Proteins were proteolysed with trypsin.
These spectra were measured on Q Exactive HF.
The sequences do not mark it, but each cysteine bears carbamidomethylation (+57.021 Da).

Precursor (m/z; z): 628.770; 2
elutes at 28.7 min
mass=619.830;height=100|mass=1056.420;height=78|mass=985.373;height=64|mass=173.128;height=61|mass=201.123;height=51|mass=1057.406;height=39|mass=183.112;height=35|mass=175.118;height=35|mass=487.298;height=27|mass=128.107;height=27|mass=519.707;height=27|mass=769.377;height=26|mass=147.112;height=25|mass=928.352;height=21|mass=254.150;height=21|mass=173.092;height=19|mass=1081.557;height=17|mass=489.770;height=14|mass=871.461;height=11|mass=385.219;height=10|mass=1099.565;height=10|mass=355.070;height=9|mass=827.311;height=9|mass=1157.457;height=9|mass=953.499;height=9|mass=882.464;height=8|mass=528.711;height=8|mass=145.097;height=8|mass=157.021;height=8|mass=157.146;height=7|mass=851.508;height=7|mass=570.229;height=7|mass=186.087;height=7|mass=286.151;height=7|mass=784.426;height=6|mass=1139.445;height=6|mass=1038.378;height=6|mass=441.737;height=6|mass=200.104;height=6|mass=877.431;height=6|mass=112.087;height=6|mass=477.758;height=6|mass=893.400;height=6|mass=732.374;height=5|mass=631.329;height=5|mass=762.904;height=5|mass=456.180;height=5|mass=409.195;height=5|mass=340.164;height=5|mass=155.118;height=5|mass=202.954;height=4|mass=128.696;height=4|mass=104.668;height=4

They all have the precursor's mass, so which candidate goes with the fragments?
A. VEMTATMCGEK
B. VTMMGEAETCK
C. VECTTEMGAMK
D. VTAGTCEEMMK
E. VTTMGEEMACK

VTAGTCEEMMK, candidate D. Matches among the b and y ions: 2 for A, 5 for B, 2 for C, 9 for D and 5 for E.

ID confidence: 0.99
Labelled peaks: 147.11 y(1) | 409.20 y(3) | 827.31 y(6) | 928.35 y(7) | 985.37 y(8) | 1056.42 y(9) | 528.71 y(9)²⁺ | 1157.46 y(10) | 201.12 b(2) | 519.71 y(9)-H2O²⁺ | 1139.45 y(10)-H2O | 570.23 y(10)-H2O²⁺ | 183.11 b(2)-H2O | 254.15 b(3)-H2O | 173.13 a(2) | 145.10 internal TA-CO | 173.09 internal TA